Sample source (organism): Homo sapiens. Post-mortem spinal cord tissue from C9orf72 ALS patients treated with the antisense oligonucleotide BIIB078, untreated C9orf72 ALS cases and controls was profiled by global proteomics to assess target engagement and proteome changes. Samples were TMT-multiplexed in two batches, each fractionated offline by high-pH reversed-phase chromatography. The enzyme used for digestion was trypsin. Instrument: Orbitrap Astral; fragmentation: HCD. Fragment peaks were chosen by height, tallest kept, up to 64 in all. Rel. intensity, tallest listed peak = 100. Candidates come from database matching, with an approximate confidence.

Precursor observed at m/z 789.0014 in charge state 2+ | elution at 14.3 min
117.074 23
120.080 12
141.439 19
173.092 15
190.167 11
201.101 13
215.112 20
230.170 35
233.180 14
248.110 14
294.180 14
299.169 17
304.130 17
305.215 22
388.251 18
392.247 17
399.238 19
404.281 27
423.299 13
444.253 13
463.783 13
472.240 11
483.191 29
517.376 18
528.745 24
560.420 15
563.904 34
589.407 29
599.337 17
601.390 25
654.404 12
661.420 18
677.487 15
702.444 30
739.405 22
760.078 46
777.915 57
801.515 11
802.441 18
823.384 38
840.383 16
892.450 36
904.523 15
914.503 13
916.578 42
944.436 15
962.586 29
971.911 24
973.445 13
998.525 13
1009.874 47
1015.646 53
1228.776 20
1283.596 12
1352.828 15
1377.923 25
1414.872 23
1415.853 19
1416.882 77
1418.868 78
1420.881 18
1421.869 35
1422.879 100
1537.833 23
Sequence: (tmtpro)-SGLVLTSILTLR - 90%
Elemental formula: C65[13C]7H130N16[15N]2O20
Calculated mass: 1575.9884 Da
Intensity explained: 13%
Backbone bonds with an ion: 5 of 11
From protein: Myelin-associated glycoprotein (MAG, P20916)
Residues: 466-477
Organism: Homo sapiens
Residues whose order the peaks leave open: G2-L3, L5-T6, I8-R12
Peak assignments: 1015.646 = y9, 916.578 = y8, 702.444 = y6, 962.586 = b7, 305.215 = tag ion, 661.420 = b4, 392.247 = b1